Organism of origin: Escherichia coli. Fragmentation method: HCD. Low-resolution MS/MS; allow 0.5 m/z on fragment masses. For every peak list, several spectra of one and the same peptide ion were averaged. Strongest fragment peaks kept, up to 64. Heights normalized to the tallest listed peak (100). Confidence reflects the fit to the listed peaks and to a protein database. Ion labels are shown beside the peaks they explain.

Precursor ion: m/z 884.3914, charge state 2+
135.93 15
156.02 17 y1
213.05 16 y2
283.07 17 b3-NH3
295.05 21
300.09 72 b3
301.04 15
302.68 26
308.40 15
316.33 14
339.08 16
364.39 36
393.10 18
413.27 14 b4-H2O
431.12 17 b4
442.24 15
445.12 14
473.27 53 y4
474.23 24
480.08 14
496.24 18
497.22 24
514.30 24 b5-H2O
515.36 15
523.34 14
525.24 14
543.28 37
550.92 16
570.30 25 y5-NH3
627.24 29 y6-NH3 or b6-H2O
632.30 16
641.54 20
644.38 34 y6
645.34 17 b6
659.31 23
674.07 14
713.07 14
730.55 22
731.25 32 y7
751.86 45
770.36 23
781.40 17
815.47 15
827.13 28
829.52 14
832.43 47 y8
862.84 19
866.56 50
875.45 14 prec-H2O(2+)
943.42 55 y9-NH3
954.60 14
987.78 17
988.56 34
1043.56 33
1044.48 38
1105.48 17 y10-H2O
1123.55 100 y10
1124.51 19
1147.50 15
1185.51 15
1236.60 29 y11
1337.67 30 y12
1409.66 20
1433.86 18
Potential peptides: {"NGQMTIYQTSGNPYGH": "99%"}
Molecular formula: C75H110N22O26S; Calculated monoisotopic mass: 1766.7682 Da; Share of listed intensity explained: 42%; Bonds covered: 10 of 15; Protein match: Phospho-2-dehydro-3-deoxyheptonate aldolase, Trp-sensitive (aroH, P00887); Location: 214-229